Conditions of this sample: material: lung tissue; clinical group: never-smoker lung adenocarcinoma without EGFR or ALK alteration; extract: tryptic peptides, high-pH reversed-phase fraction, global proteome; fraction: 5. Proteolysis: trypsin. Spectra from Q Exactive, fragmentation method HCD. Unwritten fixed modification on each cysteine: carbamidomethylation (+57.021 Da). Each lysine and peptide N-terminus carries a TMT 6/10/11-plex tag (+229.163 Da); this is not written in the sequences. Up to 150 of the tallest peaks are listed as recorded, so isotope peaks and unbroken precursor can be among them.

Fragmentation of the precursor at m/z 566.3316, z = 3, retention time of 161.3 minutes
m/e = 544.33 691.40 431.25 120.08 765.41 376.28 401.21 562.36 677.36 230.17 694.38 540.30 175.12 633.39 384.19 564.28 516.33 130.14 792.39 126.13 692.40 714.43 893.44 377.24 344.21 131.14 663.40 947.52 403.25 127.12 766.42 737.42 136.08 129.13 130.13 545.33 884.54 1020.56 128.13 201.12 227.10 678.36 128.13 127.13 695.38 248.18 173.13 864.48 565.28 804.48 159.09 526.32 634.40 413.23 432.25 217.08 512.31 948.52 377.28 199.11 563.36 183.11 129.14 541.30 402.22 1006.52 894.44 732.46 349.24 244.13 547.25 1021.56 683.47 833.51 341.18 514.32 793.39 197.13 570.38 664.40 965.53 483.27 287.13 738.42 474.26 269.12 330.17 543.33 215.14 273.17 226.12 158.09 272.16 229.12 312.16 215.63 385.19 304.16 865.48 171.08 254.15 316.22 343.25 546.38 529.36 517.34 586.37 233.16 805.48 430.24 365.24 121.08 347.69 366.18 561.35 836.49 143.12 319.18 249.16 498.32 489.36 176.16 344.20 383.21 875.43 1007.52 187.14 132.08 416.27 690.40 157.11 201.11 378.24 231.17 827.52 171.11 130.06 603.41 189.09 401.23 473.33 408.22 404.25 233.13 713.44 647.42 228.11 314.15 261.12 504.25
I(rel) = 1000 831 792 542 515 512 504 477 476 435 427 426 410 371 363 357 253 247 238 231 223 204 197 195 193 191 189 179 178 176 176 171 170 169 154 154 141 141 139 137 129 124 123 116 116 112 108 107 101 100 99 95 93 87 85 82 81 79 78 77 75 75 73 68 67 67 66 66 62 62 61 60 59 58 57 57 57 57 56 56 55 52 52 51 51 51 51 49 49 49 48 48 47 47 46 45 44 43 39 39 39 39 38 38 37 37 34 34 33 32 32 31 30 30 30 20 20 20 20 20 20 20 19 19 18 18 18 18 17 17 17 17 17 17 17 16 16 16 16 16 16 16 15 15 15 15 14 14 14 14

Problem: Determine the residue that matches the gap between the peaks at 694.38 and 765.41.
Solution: gap=71.03; residue=alanine (A); residue mass=71.04

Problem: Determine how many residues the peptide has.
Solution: It contains 11 residues.

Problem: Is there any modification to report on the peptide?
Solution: None.

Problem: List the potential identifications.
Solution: FYPGAVTVAWK
Certainty: 99%
Not ruled out: n/a

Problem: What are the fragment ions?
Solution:
y(1) +K: 376.28
y(2) +W: 562.36
y(3) +A: 633.39
y(4) +V: 732.46
y(5) +T: 833.51
b(1) +F: 377.24
b(2) +Y: 540.30
b(4) +PG: 694.38
b(5) +A: 765.41
b(6) +V: 864.48
b(7) +T: 965.53
y(2)-NH3^2+: 273.17
b(7)-H2O: 947.52
a(1): 349.24
a(2): 512.31
a(5): 737.42
a(6): 836.49
internal PGA: 226.12
internal AVT-H2O: 254.15
internal AVT: 272.16
imm(F): 120.08
imm(Y): 136.08
imm(W): 159.09
tag ion: 230.17
reporter ion: 126.13
reporter ion: 127.12
reporter ion: 127.13
reporter ion: 128.13
reporter ion: 128.13
reporter ion: 129.13
reporter ion: 129.14
reporter ion: 130.13
reporter ion: 130.14
reporter ion: 131.14
imm(F) 13C: 121.08
tag ion 13C: 231.17
y(1) 13C: 377.28
b(1) 13C: 378.24
b(2) 13C: 541.30
y(2) 13C: 563.36
y(3) 13C: 634.40
b(4) 13C: 695.38
a(5) 13C: 738.42
b(5) 13C: 766.42
b(6) 13C: 865.48
b(7)-H2O 13C: 948.52

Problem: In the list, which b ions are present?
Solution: b1, b2, b4, b5, b6 and b7.

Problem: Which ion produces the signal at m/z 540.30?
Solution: Ion: b(2). m/z: 540.30. Corresponds to the first 2 residues (FY), charge 1+.

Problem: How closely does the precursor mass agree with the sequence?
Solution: The theoretical value, m/z 566.3324, yields a relative error of -1.4 ppm.